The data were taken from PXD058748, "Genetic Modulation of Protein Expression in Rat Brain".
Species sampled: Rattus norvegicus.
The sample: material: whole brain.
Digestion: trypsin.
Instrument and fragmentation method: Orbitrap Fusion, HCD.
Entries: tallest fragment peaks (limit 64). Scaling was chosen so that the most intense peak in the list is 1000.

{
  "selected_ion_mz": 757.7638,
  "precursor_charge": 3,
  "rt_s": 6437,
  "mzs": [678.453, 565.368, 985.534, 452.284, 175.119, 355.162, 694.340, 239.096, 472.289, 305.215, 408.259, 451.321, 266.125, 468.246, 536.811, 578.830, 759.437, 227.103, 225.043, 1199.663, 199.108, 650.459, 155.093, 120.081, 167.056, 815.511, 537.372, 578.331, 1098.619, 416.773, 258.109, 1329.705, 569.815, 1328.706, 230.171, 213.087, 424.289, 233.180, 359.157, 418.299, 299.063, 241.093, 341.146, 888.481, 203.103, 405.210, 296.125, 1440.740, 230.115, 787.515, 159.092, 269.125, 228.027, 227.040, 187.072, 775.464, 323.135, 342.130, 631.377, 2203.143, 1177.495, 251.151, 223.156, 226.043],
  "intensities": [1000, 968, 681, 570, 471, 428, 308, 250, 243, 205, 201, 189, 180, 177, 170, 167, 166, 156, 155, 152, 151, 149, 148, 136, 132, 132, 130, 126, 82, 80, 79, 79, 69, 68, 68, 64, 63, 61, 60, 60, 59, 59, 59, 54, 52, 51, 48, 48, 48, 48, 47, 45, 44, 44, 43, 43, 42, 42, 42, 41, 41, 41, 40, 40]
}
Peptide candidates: {"[+304.2071]-FLLHQETLPEQLLTER": "99%"}
Modifications: a TMTpro tag on the N-terminus
Formula: C97[13C]7H168N24[15N]2O30
Monoisotopic mass: 2270.2595 Da
Matched intensity: 77%
Bond coverage: 13 of 15
Order not fixed by the main ion series: T14-E15
Annotation: y1 175.119, y3 405.210, y5 631.377, y6 759.437, y7 888.481, y8 985.534, y9 1098.619, y10 1199.663, y11 1328.706, b1 452.284, b2 565.368, b3 678.453, b4 815.511, b4^2 408.259, b5^2 472.289, b6^2 536.811, b7-18^2 578.331, a1 424.289, a2 537.372, a3 650.459, a4 787.515, PE-28 internal 199.108, LH-28 internal 223.156, PE internal 227.103, QE-28 internal 230.115, LH internal 251.151, QE internal 258.109, HQ internal 266.125, QET-18 internal 341.146, PEQ internal 355.162, QET internal 359.157, LPEQ internal 468.246, F immonium 120.081, intact tag 305.215, b7-18^2 M+1 578.830, y11 M+1 1329.705